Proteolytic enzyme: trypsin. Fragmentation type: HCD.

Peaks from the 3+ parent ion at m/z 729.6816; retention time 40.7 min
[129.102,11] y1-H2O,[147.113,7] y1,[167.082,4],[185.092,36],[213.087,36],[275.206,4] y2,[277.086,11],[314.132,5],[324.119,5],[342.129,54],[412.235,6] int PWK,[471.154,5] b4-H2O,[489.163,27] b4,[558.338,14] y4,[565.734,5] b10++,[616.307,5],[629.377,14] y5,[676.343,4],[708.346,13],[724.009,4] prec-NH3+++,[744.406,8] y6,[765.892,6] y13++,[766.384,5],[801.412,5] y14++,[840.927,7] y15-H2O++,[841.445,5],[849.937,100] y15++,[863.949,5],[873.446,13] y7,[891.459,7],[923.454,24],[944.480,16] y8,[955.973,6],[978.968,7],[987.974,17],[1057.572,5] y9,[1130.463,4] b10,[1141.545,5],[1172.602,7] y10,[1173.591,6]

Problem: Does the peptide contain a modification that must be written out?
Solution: Yes, it carries acetylation on the N-terminus.

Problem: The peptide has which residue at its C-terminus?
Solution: K, lysine.

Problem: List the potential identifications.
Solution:
* (ac)-DAEMPATEKDLAEDAPWKK (99%)

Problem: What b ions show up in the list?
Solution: b4 and b10.

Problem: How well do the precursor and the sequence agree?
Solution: The expected m/z is 729.6807, making the error +1.3 ppm.

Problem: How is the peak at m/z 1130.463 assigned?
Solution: m/z 1130.463: b10, the first 10 residues (DAEMPATEKD), charge 1+.